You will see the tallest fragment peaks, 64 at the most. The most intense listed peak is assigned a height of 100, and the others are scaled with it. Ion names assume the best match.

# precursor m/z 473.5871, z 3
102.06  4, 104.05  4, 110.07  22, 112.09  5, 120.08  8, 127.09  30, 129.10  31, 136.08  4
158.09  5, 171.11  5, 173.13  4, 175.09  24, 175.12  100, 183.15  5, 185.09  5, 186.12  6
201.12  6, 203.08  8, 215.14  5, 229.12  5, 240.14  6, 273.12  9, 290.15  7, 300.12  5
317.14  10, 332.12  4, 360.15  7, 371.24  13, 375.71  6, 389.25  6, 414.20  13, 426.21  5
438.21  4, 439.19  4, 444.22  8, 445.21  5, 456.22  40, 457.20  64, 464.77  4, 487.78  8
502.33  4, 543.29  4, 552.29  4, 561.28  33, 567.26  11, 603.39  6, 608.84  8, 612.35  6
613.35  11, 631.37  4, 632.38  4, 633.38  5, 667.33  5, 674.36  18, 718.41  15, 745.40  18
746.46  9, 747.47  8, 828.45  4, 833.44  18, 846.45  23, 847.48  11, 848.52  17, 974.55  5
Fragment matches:
175.12 y1
371.24 y3
186.12 y3++
561.28 y5
846.45 y8
974.55 y9
487.78 y9++
552.29 y10++
608.84 y11++
203.08 b2
445.21 b4
158.09 y1-NH3
229.12 y4-NH3++
828.45 y8-H2O
543.29 y10-H2O++
175.09 a2
102.06 immonium E
104.05 immonium M
112.09 immonium R-NH3
Best match: AMLEKTALSCPVR
Confidence: very high
Close rivals: n/a
Explained intensity: 35%
Source protein: OsmC family protein (Amuc_1538, B2ULH2)
Location: 108-120
Taxon: Akkermansia muciniphila
Precursor neutral mass: 1417.739 Da

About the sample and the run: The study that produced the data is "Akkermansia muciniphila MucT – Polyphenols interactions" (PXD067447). Organism: Akkermansia muciniphila ATCC BAA-835. Experimental condition: strain: MucT (ATCC BAA-835); material: cells; medium: basal medium; treatment: vehicle control; time: 21 h. Proteolytic enzyme: trypsin. The peptide ions were fragmented by HCD; the mass spectrometer was Orbitrap Exploris 480.